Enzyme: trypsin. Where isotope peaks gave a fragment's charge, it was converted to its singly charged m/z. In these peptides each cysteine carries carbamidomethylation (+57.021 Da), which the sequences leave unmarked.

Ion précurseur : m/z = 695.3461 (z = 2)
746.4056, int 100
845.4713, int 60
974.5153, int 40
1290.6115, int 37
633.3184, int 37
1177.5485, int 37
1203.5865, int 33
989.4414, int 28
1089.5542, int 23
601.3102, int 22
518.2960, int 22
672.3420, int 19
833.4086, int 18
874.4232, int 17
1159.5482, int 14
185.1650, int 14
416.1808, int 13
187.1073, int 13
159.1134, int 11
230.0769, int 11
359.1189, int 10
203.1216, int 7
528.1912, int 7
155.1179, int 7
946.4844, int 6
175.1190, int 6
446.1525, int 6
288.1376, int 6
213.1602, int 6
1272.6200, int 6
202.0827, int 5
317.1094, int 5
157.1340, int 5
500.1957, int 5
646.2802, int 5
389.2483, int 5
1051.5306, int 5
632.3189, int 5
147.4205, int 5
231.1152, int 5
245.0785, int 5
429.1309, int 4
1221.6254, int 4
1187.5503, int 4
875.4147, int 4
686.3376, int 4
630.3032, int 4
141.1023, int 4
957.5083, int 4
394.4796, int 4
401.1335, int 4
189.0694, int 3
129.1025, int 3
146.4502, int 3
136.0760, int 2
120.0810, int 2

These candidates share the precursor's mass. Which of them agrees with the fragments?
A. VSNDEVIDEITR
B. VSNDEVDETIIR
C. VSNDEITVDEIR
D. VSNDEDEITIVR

A
Matching the b and y ions to the spectrum gives 12 for A, 9 for B, 8 for C and 8 for D.

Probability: 99%
Peaks accounted for: 175.1190 y1; 389.2483 y3; 518.2960 y4; 633.3184 y5; 746.4056 y6; 845.4713 y7; 974.5153 y8; 1089.5542 y9; 1203.5865 y10; 1290.6115 y11; 187.1073 b2; 416.1808 b4; 1272.6200 y11-H2O; 528.1912 b5-NH3; 159.1134 a2; 686.3376 p-H2O++; 185.1650 internal VI-CO; 202.0827 internal SN; 213.1602 internal VI; 230.0769 internal ND; 245.0785 internal DE; 317.1094 internal SND; 359.1189 internal NDE; 446.1525 internal SNDE